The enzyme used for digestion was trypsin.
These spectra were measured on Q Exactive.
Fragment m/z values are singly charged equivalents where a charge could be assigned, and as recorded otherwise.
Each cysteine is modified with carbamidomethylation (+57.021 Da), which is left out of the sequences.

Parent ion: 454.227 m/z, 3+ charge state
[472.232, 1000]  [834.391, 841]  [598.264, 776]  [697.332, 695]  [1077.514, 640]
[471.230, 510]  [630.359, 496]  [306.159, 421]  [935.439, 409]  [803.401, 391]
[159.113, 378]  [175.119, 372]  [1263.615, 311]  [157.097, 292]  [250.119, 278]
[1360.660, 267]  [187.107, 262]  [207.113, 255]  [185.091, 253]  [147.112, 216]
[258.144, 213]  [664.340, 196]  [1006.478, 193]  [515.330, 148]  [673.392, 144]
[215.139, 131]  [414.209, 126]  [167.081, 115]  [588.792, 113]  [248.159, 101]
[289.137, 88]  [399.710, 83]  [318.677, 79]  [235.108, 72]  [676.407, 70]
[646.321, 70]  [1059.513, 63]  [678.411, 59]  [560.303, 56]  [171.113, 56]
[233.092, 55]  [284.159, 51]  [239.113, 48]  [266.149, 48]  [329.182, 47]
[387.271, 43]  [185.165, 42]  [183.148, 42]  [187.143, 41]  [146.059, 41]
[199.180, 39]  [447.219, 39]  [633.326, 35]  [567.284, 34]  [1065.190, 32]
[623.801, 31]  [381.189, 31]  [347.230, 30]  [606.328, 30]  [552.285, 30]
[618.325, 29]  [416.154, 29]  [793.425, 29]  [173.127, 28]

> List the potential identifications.
* PSVAATHVYEMR [firm]

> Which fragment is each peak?
175.119 -> y1, 306.159 -> y2, 598.264 -> y4, 697.332 -> y5, 834.391 -> y6, 935.439 -> y7, 1006.478 -> y8, 1077.514 -> y9, 588.792 -> y10^2, 1263.615 -> y11, 185.091 -> b2, 284.159 -> b3, 664.340 -> b7, 623.801 -> y11-NH3^2, 167.081 -> b2-H2O, 266.149 -> b3-H2O, 157.097 -> a2, 1360.660 -> precursor, 159.113 -> internal-SV-CO, 171.113 -> internal-VA, 187.107 -> internal-SV, 239.113 -> internal-TH, 258.144 -> internal-SVA, 329.182 -> internal-SVAA, 381.189 -> internal-AATH

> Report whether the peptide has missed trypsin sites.
There are none.

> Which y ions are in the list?
y1, y2, y4, y5, y6, y7, y8, y9, y10 and y11.

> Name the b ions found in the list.
b2, b3 and b7.